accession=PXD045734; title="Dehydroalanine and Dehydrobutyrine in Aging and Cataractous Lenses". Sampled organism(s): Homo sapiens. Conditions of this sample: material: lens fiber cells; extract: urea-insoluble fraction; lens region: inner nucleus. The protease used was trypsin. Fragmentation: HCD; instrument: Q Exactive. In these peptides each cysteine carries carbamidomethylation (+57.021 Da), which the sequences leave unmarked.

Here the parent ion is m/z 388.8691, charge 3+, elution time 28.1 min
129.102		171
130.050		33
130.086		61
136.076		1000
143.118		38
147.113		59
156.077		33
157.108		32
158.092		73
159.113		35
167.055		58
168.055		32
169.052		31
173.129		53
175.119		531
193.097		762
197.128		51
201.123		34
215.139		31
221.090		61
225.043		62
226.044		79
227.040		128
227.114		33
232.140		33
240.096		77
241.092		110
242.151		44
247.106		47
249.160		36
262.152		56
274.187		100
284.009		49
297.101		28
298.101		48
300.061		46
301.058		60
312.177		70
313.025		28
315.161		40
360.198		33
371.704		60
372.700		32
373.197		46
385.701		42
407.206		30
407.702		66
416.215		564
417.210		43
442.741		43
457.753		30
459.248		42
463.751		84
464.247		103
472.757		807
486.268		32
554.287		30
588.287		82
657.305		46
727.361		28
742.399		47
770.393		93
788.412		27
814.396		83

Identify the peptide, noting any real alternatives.
GYISREFHR (0.99)

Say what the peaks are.
imm. Y: 136.08
y_1-H2O: 157.11
y_1-NH3: 158.09
internal-IS-CO: 173.13
y_1: 175.12
a_2: 193.10
internal-IS: 201.12
b_2: 221.09
y_2: 312.18
y_5^2: 372.70
y_6-H2O^2: 407.21
y_6-NH3^2: 407.70
y_6^2: 416.22
y_3: 459.25
y_7-H2O^2: 463.75
y_7-NH3^2: 464.25
y_7^2: 472.76
internal-ISRE: 486.27
y_8^2: 554.29
y_4: 588.29
y_5-NH3: 727.36
y_6-NH3: 814.40

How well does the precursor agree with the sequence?
Using the theoretical m/z of 388.8685, one obtains an error of +1.6 ppm.

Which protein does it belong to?
Alpha-crystallin A chain (CRYAA, P02489), residues 108 to 116.

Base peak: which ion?
Peak at m/z 136.076, assigned imm. Y: the immonium ion of tyrosine.

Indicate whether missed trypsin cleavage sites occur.
Uncut after R5; total 1.